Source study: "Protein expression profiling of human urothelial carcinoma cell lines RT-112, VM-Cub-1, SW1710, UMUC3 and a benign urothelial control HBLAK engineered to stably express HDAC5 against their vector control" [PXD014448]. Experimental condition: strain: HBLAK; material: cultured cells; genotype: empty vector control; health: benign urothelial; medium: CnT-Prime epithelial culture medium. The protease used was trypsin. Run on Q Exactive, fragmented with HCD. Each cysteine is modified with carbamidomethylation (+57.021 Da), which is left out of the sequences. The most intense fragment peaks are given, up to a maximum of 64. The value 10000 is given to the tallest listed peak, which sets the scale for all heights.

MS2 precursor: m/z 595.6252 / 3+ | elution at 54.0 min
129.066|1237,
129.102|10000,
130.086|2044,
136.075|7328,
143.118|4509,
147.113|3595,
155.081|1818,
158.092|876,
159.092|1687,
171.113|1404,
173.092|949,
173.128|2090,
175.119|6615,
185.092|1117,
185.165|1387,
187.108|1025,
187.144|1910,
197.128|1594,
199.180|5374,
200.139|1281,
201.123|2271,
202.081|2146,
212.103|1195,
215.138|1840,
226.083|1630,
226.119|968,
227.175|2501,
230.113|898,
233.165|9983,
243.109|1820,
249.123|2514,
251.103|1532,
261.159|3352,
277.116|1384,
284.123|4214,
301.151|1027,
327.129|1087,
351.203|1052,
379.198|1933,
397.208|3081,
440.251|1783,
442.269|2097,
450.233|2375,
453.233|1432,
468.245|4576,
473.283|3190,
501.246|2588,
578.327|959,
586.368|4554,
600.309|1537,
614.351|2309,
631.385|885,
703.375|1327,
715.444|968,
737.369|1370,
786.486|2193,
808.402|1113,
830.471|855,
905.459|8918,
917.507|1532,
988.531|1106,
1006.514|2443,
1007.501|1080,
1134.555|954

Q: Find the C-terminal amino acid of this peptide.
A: It is arginine (R).

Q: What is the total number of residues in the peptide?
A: Residue count: 14.

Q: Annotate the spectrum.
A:
* 175.12 = y1
* 501.25 = y3
* 600.31 = y4
* 737.37 = y5
* 808.40 = y6
* 905.46 = y7
* 453.23 = y7^2+
* 1006.51 = y8
* 1134.56 = y9
* 261.16 = b2
* 158.09 = y1-NH3
* 233.17 = a2
* 136.08 = imm(Y)

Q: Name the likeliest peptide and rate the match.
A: FLFENQTPAHVYYR [strong]

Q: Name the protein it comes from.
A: U2 snRNP-associated SURP motif-containing protein (U2SURP, O15042), residues 461 to 474.